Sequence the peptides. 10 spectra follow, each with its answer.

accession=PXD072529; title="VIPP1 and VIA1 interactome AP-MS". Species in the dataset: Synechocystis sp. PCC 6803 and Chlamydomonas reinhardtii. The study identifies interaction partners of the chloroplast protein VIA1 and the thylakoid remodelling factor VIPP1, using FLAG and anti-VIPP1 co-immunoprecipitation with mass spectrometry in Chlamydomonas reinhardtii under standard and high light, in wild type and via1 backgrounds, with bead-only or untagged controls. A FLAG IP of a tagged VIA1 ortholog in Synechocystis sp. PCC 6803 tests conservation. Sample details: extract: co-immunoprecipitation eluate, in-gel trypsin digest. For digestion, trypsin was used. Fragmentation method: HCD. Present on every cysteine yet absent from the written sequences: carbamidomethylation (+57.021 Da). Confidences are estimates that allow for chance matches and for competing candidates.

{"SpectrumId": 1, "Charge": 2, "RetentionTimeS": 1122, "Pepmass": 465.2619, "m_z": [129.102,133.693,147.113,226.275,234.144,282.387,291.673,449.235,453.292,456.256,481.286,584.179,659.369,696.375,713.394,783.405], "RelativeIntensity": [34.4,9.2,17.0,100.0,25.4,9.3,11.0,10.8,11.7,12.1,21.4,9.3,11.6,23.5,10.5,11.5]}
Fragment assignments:
mz,ion
147.113,y1 +K
234.144,y2 +S
449.235,y4 +TN
659.369,y6 +PI
481.286,b4
291.673,b5++ +T
696.375,b6 +N
783.405,b7 +S
129.102,y1-H2O
453.292,a4
456.256,prec-H2O++
Peptide matches:
* RNPITNSK | firm, 99%

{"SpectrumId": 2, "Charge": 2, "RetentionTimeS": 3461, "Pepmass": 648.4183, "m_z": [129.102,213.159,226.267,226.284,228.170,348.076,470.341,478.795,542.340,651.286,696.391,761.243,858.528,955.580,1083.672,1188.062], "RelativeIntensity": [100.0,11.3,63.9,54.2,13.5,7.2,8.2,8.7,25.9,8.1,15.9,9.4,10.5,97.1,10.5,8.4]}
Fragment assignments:
mz,ion
858.528,y8
955.580,y9 +P
1083.672,y10 +K
542.340,y10++
213.159,b2 +LV
129.102,y1-H2O
Peptide matches:
* LVKPLITEAALK | good, 90%

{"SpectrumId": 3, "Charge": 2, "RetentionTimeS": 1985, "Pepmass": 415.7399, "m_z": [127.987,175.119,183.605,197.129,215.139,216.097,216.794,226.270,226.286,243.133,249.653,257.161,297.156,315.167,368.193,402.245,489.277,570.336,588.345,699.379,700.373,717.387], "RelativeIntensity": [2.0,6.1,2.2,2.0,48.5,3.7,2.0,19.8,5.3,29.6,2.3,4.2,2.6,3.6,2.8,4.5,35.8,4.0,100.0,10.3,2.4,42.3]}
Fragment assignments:
mz,ion
175.119,y1 +R
402.245,y3 +QV
489.277,y4 +S
588.345,y5 +V
717.387,y6 +E
243.133,b2 +LE
257.161,y2-NH3
570.336,y5-H2O
699.379,y6-H2O
215.139,a2
216.097,int(SQ)
297.156,int(VSQ-H2O)
315.167,int(VSQ)
Peptide matches:
* LEVSQVR | firm, 99%

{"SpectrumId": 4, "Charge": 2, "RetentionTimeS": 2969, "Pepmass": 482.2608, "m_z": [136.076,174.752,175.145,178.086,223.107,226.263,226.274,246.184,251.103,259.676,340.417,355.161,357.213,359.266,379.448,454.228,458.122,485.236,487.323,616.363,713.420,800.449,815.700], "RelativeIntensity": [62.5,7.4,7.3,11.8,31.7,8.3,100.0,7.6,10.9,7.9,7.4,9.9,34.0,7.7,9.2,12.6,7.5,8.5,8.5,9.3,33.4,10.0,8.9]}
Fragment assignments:
mz,ion
359.266,y3 +VLK
487.323,y4 +Q
616.363,y5 +E
713.420,y6 +P
357.213,y6++
800.449,y7 +S
251.103,b2 +YS
223.107,a2
355.161,int(PEQ)
454.228,int(PEQV)
136.076,Y immonium
Peptide matches:
* YSPEQVLK | firm, 99%

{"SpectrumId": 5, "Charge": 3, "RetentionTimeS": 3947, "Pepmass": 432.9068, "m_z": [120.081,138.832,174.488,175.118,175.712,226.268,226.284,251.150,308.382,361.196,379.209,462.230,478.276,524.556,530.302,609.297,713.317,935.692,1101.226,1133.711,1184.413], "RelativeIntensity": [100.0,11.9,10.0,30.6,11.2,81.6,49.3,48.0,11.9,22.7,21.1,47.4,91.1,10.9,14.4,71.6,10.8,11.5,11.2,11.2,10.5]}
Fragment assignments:
mz,ion
175.118,y1 +R
462.230,y4 +SAE
609.297,y5 +F
251.150,b2 +HL
379.209,b3 +Q
478.276,b4 +V
361.196,b3-H2O
120.081,F immonium
Peptide matches:
* HLQVPLFSAER | firm, 99%

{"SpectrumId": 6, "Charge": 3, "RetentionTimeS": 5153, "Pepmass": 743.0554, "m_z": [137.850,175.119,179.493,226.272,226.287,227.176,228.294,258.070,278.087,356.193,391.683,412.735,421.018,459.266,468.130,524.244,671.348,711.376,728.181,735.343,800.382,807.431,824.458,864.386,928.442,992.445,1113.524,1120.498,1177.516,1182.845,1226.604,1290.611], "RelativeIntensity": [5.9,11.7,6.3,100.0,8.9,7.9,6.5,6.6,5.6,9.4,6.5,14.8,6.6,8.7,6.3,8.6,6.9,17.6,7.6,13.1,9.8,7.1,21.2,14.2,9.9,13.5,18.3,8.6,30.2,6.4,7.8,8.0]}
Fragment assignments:
mz,ion
175.119,y1 +R
459.266,y4 +NAV
735.343,y6 +EM(+15.99)
864.386,y7 +E
992.445,y8 +Q
1120.498,y9 +Q
1177.516,y10 +G
1290.611,y11 +I
711.376,b7
824.458,b8 +I
671.348,y6-CH4SO
800.382,y7-CH4SO
928.442,y8-CH4SO
1113.524,y10-CH4SO
1226.604,y11-CH4SO
524.244,b5-NH3
807.431,b8-NH3
Peptide matches:
* QIANNVAIIIGQQEEM(+15.99)NAVR | firm, 99%

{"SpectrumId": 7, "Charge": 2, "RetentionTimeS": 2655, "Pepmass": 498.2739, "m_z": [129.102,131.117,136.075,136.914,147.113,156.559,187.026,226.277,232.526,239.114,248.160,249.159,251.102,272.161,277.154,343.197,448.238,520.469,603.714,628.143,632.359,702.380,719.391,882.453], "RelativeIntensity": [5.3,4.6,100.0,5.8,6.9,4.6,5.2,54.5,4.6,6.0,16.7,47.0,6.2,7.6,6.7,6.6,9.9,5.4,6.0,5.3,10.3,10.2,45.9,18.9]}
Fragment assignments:
mz,ion
147.113,y1 +K
248.160,y2 +T
448.238,y4 +AE
632.359,y6 +AL
719.391,y7 +S
882.453,y8 +Y
277.154,b2 +LY
129.102,y1-H2O
272.161,y5-H2O++
249.159,a2
251.102,int(YS)
343.197,int(SALA)
136.075,Y immonium
Peptide matches:
* LYSALAETK | firm, 99%

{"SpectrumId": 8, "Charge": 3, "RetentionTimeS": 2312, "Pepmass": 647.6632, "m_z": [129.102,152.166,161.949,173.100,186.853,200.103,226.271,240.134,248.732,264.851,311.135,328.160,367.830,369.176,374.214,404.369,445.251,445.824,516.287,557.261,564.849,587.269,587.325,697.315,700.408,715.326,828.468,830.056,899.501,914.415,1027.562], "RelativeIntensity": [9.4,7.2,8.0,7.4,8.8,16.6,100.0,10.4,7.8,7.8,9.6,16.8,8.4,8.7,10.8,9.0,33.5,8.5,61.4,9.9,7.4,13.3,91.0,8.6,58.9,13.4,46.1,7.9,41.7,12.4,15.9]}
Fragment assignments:
mz,ion
374.214,y3 +AQR
445.251,y4 +A
516.287,y5 +A
587.325,y6 +A
700.408,y7 +L
828.468,y8 +Q
899.501,y9 +A
1027.562,y10 +Q
587.269,b5
715.326,b6 +Q
914.415,b8 +AQ
557.261,b10++ +QA
240.134,b2-H2O
369.176,b3-H2O
697.315,b6-H2O
200.103,int(AQ)
328.160,int(QAQ)
Peptide matches:
* EKEEAQAQQAQLAAAAQR | firm, 99%

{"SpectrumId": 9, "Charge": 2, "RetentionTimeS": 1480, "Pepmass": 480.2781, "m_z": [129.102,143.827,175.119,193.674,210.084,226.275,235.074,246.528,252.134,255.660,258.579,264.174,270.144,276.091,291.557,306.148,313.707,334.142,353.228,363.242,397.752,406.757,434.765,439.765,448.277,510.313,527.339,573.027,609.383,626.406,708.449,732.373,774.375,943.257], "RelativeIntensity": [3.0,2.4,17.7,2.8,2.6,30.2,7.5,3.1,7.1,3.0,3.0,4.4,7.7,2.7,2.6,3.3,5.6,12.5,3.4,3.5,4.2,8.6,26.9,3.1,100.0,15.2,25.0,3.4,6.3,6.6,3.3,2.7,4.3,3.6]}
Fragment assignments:
mz,ion
175.119,y1 +R
527.339,y4 +PVR
264.174,y4++
626.406,y5 +V
313.707,y5++
363.242,y6++ +V
406.757,y7++ +S
235.074,b2 +M(+15.99)S
334.142,b3 +V
510.313,y4-NH3
255.660,y4-NH3++
609.383,y5-NH3
708.449,y6-NH3
397.752,y7-H2O++
270.144,b3-CH4SO
306.148,a3
448.277,prec-CH4SO++
353.228,int(PVR)
Peptide matches:
* M(+15.99)SVVPVRR | firm, 99%

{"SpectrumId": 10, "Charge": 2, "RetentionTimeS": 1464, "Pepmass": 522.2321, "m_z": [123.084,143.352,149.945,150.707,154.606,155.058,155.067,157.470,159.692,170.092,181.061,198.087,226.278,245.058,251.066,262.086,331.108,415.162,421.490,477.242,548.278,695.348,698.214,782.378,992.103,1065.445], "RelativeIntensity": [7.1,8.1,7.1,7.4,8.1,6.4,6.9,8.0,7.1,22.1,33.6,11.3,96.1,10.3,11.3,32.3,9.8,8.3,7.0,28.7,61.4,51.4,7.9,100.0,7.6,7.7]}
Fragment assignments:
mz,ion
477.242,y4
548.278,y5 +A
695.348,y6 +F
782.378,y7 +S
262.086,b2 +NM(+15.99)
198.087,b2-CH4SO
245.058,b2-NH3
331.108,b3-H2O
Peptide matches:
* NM(+15.99)SFASSQR | firm, 99%